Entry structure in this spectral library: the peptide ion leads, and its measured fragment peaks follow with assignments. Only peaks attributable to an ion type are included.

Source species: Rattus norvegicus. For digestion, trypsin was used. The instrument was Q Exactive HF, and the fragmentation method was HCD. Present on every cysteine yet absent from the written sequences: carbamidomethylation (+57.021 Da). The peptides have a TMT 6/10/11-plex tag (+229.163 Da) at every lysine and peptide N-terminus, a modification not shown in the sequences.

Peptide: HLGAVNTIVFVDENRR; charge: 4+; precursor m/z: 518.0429
{110.072, 1.00} (imm. H) / {175.119, 0.38} (y1) / {608.375, 0.31} (b4) / {367.229, 0.31} (b1) / {230.171, 0.29} (intact tag) / {269.171, 0.29} (b3 2+) / {681.862, 0.27} (y11 2+) / {120.081, 0.21} (imm. F) /
{304.690, 0.20} (b4 2+) / {314.195, 0.19} (y2-NH3) / {574.313, 0.16} (y4) / {537.335, 0.16} (b3) / {624.841, 0.15} (y10 2+) / {468.235, 0.08} (y7 2+) / {287.656, 0.07} (y4 2+) / {480.316, 0.07} (b2) /
{707.449, 0.07} (b5) / {672.857, 0.06} (y11-H2O 2+) / {411.247, 0.06} (b6 2+) / {452.763, 0.06} (b7-H2O 2+)
ID confidence: 99%